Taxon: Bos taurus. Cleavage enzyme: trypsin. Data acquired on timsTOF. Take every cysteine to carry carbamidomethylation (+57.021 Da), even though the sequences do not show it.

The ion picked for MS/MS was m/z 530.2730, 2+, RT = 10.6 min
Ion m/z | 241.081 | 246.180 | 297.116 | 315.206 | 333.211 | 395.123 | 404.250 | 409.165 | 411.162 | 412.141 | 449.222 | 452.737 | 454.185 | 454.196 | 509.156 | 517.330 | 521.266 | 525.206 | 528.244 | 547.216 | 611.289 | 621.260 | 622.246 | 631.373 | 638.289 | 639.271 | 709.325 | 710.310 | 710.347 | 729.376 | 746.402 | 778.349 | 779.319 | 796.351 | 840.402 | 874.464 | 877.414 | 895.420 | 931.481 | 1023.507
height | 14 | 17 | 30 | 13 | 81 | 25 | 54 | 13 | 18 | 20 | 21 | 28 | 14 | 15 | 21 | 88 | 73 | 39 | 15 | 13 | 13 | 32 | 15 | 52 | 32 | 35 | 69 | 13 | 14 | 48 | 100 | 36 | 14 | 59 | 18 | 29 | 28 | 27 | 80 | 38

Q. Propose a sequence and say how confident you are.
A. QGQDNLASVK
Estimated probability: 0.99
Alternatives: none

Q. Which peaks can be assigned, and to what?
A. y7 = 746.402, y5 = 517.330, y3 = 333.211, y9 = 931.481, precursor-18(2+) = 521.266, b7-18 = 709.325, b8-18 = 796.351, y4 = 404.250, y6 = 631.373, y7-17 = 729.376, b5-18 = 525.206, b6-17 = 639.271, b6-18 = 638.289, b3-17 = 297.116, y8 = 874.464, b9-18 = 895.420, b4-17 = 412.141, b4-18 = 411.162, y2 = 246.180, y3-18 = 315.206, b7-17 = 710.310

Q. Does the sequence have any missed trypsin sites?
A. No missed sites.

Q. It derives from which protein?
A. Endoplasmic reticulum resident protein 29 (ERP29, P81623), residues 180 to 189.

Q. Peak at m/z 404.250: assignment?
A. Ion: y4. m/z: 404.250. Corresponds to the last 4 residues (ASVK), charge 1+.